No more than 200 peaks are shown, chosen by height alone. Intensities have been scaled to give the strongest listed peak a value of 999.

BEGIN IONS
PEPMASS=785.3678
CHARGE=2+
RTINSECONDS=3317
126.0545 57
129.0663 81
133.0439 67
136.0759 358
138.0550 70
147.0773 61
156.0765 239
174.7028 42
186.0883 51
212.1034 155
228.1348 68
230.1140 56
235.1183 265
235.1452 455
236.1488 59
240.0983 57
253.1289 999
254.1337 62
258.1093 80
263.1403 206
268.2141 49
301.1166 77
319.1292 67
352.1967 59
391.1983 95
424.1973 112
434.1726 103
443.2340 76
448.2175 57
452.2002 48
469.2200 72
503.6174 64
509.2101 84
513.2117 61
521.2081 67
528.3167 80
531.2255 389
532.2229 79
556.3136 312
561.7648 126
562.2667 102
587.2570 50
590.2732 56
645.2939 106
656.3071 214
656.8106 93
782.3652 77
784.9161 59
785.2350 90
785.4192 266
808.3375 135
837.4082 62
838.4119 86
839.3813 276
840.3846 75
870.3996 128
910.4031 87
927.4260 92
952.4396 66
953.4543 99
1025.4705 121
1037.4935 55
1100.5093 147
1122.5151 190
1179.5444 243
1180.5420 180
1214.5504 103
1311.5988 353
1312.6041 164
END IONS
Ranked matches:
1) YVQGPWGGGNAMVPH (very strong)
Modifications: none
Theoretical neutral mass: 1568.7194 Da
Precursor mass error: +1.0 ppm
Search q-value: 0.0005
Taxon: Aspergillus oryzae
Measured neutral mass: 1568.721 Da
Cleavage: one end was not made by the enzyme
Order not shown by the fragments: Y1-V2, G8-M12
Fragment annotation: 156.0765 (y1 +H); 253.1289 (y2 +P); 352.1967 (y3 +V); 782.3652 (y8); 839.3813 (y9 +G); 1025.4705 (y10 +W); 1122.5151 (y11 +P); 561.7648 (y11^2); 1179.5444 (y12 +G); 590.2732 (y12^2); 263.1403 (b2 +YV); 391.1983 (b3 +Q); 448.2175 (b4 +G); 235.1183 (y2-H2O); 235.1452 (a2); 186.0883 (int QG); 228.1348 (int VQ); 469.2200 (int QGPW); 136.0759 (Y immonium); 236.1488 (a2 M+1); 254.1337 (y2 M+1); 562.2667 (y11^2 M+1); 840.3846 (y9 M+1); 1180.5420 (y12 M+1)

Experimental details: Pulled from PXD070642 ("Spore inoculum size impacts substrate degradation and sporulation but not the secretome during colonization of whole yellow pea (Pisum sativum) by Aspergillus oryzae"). Species in the dataset: Lathyrus oleraceus and Aspergillus oryzae RIB40. Protein cleavage by trypsin. Measurements were performed with Orbitrap Exploris 480 as the instrument.